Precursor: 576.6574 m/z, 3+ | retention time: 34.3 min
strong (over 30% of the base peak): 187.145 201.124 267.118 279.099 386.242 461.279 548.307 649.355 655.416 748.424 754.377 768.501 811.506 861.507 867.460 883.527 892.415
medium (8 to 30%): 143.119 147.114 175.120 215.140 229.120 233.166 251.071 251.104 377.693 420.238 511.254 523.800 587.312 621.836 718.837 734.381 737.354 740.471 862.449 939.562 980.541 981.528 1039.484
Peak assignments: 147.114 is y1 +K; 548.307 is y6; 649.355 is y7 +T; 748.424 is y8 +V; 861.507 is y9 +L; 229.120 is b2 +DL; 754.377 is b6; 377.693 is b6²⁺; 867.460 is b7 +I; 980.541 is b8 +L; 386.242 is y4-H2O; 737.354 is b6-NH3; 201.124 is a2; 511.254 is internal PE(+57.02)NI
Proposed sequence: DLKPE(+57.02)NILVTSGGTVK, 55% or DLK(+57.02)PENILVTSGGTVK, 10% or D(+57.02)LKPENILVTSGGTVK, 5% or something unlisted, 30%
Precursor neutral mass: 1726.950 Da

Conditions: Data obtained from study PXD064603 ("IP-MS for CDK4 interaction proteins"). Material from Homo sapiens was analysed. Conditions of this sample: strain: HEK-293T; material: cells; genotype: Flag-CDK4 overexpression; treatment: anti-Flag immunoprecipitation; time: 48 h after transfection; extract: Flag M2-agarose pull-down, SDS-PAGE. The digest was prepared with trypsin. Mass spectrometer: Orbitrap Fusion Lumos. Fragmentation method: HCD.